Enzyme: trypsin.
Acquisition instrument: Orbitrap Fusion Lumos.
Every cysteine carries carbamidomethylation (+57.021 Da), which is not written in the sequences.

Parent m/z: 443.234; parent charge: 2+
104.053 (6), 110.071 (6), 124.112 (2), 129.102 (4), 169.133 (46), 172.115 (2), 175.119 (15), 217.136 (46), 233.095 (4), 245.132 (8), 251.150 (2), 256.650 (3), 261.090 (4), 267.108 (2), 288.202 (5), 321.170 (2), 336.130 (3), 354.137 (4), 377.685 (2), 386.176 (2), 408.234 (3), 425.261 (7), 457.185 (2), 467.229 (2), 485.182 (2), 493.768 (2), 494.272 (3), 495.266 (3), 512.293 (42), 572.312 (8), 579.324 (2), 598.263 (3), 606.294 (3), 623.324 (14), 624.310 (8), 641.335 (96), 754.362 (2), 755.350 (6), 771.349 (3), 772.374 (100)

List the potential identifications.
IMESHLR, confident

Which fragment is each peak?
175.119 y1, 288.202 y2, 425.261 y3, 512.293 y4, 256.650 y4(2+), 641.335 y5, 321.170 y5(2+), 772.374 y6, 245.132 b2, 598.263 b5, 408.234 y3-NH3, 495.266 y4-NH3, 623.324 y5-H2O, 624.310 y5-NH3, 754.362 y6-H2O, 755.350 y6-NH3, 377.685 y6-H2O(2+), 217.136 a2, 233.095 internal ME-CO, 251.150 internal HL, 261.090 internal ME, 336.130 internal ESH-H2O, 354.137 internal ESH, 485.182 internal MESH, 104.053 immonium M, 110.071 immonium H

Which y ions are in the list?
y1, y2, y3, y4, y5 and y6.

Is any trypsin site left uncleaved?
No missed sites.

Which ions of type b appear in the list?
b2 and b5.

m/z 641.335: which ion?
m/z 641.335 is identified as y5, representing the last 5 residues (ESHLR), charge 1+.